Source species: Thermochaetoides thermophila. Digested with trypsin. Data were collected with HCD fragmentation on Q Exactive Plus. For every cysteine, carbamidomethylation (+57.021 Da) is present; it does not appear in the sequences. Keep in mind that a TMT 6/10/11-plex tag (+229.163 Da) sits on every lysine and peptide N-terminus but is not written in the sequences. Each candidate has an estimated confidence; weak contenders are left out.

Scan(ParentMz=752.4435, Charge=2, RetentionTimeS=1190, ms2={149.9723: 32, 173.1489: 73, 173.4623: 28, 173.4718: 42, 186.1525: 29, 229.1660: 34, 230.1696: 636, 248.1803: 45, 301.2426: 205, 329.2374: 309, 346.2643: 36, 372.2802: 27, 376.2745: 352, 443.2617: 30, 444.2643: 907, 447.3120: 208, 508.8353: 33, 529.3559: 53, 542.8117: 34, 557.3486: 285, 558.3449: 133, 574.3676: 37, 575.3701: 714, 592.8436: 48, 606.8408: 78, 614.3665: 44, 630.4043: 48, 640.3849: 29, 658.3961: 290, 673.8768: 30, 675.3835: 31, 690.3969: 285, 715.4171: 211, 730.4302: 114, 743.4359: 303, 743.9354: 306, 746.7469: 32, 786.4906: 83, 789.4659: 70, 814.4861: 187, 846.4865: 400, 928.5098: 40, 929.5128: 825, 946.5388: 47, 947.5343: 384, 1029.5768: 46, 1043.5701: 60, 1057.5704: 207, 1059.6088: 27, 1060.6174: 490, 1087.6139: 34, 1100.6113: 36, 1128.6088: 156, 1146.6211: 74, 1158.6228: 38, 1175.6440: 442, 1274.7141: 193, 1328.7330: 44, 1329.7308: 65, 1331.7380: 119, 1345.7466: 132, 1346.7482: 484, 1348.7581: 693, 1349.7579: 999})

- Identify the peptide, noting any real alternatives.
  VDLTGVDQAK
Assignment confidence: almost certain, 99%

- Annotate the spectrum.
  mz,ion
376.2745,y1
447.3120,y2
575.3701,y3
690.3969,y4
789.4659,y5
846.4865,y6
947.5343,y7
1060.6174,y8
1175.6440,y9
329.2374,b1
444.2643,b2
557.3486,b3
658.3961,b4
715.4171,b5
814.4861,b6
929.5128,b7
1057.5704,b8
1128.6088,b9
558.3449,y3-NH3
1158.6228,y9-NH3
640.3849,b4-H2O
301.2426,a1
529.3559,a3
630.4043,a4
786.4906,a6
1029.5768,a8
1100.6113,a9
743.4359,precursor-H2O 2+
230.1696,intact tag
743.9354,precursor-H2O 2+ iso1

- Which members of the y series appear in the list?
  y1, y2, y3, y4, y5, y6, y7, y8 and y9.

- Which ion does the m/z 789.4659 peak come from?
  What appears at m/z 789.4659 is y5, namely the last 5 residues (VDQAK), charge 1+.

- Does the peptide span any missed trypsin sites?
  There are none.

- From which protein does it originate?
  60S ribosomal protein L6 (CTHT_0009640, G0S0D6, Chaetomium thermophilum), residues 109 to 118.